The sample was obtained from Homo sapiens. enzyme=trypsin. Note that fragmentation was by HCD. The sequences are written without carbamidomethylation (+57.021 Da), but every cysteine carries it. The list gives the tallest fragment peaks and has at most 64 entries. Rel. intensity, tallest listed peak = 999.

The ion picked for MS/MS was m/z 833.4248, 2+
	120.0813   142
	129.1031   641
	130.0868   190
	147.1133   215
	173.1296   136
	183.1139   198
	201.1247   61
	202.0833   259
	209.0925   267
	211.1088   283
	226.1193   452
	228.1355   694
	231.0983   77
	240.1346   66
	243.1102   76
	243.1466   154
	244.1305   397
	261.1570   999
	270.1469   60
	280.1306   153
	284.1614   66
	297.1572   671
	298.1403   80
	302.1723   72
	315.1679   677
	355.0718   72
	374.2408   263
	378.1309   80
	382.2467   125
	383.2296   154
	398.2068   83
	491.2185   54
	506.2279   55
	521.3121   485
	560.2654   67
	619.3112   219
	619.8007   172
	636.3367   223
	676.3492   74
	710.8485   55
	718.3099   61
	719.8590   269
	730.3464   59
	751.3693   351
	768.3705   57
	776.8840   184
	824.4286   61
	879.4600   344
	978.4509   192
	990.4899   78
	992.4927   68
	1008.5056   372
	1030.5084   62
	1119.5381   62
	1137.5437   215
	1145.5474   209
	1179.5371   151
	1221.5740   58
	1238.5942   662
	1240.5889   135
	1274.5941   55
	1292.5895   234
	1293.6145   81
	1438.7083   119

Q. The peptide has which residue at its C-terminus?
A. Lysine, symbol K.

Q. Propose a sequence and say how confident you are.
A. INSLTEEKDDFINK (0.99)

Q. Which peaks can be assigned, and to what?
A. immonium F (120.0813); y1-18 (129.1031); y1-17 (130.0868); y1 (147.1133); internal-SL-28 (173.1296); internal-SL-18 (183.1139); internal-SL (201.1247); internal-NS (202.0833); b2-17 (211.1088); b2 (228.1355); internal-TE (231.0983); y2-18 (243.1466); y2-17 (244.1305); y2 (261.1570); internal-SLT-18 (284.1614); b3-18 (297.1572); b3-17 (298.1403); internal-SLT (302.1723); b3 (315.1679); y3 (374.2408); internal-DDF (378.1309); internal-DDFI (491.2185); internal-KDDF (506.2279); y4 (521.3121); y9-18^2 (560.2654); y5-17 (619.3112); y10^2 (619.8007); y5 (636.3367); y11^2 (676.3492); y12-18^2 (710.8485); y12^2 (719.8590); y6 (751.3693); y13-17^2 (768.3705); y13^2 (776.8840); y7 (879.4600); y8-18 (990.4899); y8 (1008.5056); b9 (1030.5084); y9-18 (1119.5381); y9 (1137.5437); b10 (1145.5474); y10-17 (1221.5740); y10 (1238.5942); b11-18 (1274.5941); y12 (1438.7083)

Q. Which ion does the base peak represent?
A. It is y2 at m/z 261.1570: the last 2 residues (NK), charge 1+.

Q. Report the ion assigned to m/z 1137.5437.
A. The annotation at m/z 1137.5437 is y9, which stands for the last 9 residues (EEKDDFINK), charge 1+.

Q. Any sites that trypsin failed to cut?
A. 1 missed: after K8.